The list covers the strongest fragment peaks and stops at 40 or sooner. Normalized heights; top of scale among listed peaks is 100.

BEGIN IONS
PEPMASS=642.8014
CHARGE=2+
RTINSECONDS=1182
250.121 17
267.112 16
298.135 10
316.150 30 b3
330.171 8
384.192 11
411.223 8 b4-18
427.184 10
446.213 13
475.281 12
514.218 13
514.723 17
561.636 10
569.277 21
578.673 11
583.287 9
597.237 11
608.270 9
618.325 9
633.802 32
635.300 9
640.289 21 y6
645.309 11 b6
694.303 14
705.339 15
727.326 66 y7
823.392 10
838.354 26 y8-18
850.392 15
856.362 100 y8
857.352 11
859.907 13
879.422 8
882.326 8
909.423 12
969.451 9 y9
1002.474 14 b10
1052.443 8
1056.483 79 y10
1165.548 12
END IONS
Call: VESIESGKDGYT, 99%
Chemical formula: C54H85N13O23; Precursor mass error: +0.1 ppm; Share of listed intensity explained: 49%; Bond coverage: 6 of 11; Neutral mass: 1283.588 Da; Peptide ends: one end was not made by the enzyme; Order not shown by the fragments: V1-E2, G7-G10, Y11-T12

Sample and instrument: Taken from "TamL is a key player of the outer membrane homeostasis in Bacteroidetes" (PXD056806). The biological source of the sample is Flavobacterium johnsoniae. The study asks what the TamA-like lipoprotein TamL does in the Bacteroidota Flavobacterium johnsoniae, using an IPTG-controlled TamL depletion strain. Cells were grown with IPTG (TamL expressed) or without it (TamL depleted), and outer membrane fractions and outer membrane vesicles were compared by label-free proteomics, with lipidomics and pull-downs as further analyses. Sample conditions: medium: CYE medium. Peptides were produced with trypsin as the protease. MS used: timsTOF Pro.